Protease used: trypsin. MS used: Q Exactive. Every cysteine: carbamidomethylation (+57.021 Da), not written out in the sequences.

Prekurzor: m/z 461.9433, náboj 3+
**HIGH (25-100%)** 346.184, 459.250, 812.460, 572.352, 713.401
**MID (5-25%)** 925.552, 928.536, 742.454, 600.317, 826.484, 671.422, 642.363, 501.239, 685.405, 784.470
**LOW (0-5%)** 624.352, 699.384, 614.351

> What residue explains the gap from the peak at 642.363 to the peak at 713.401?
With a residue mass of 71.037, alanine (A) matches the gap of 71.038.

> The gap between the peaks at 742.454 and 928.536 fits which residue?
The gap is 186.082, which matches tryptophan (W), residue mass 186.079.

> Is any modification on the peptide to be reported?
Negative.

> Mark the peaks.
346.184,y4
812.460,b7
572.352,y6
713.401,b6
925.552,b8
928.536,y9
742.454,y8
671.422,y7
642.363,b5
685.405,a6
784.470,a7
624.352,b5-H2O

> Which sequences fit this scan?
1. LVDKWAVLIGGGR | 0.99

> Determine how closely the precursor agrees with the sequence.
The error is +3.4 ppm, given a calculated m/z of 461.9417.

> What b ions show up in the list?
b5, b6, b7 and b8.

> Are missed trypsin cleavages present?
1 found, after K4.

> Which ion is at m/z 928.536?
Peak m/z 928.536 -> y9: the last 9 residues (WAVLIGGGR), charge 1+.